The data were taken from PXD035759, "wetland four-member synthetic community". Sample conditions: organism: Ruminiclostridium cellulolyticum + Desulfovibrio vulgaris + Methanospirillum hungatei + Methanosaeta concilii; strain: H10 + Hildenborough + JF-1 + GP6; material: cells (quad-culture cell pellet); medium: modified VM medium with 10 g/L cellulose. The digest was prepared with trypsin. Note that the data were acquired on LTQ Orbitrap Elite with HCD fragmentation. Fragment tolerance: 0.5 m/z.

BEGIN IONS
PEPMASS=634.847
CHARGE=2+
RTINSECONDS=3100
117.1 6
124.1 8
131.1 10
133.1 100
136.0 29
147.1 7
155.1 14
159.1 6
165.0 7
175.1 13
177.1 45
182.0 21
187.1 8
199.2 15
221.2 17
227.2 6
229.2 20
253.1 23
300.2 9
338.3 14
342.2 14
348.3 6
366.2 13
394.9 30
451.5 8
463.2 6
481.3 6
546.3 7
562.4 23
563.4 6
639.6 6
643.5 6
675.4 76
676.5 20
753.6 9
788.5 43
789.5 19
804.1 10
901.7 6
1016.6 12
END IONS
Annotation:
- y(1), 182.0
- y(4), 481.3
- b(3), 366.2
- b(5), 562.4
- b(6), 675.4
- b(7), 788.5
- b(8), 901.7
- b(8)²⁺, 451.5
- y(1)-NH3, 165.0
- b(3)-H2O, 348.3
- b(2) or y(2), 253.1
- a(3) or b(6)²⁺, 338.3
- y(9) or b(9), 1016.6
- Y immonium, 136.0
- b(5) isotope, 563.4
- b(6) isotope, 676.5
- b(7) isotope, 789.5
Best hit: HDLPVLILDAY
Confidence in the match: 99%
Monoisotopic mass: 1267.6812 Da; Intensity explained: 47%; Bond coverage: 6 of 10; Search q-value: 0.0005; Precursor neutral mass: 1267.679 Da; Specificity: one end was not made by the enzyme; Residues the ladder does not order: H1-L3, P4-V5, D9-A10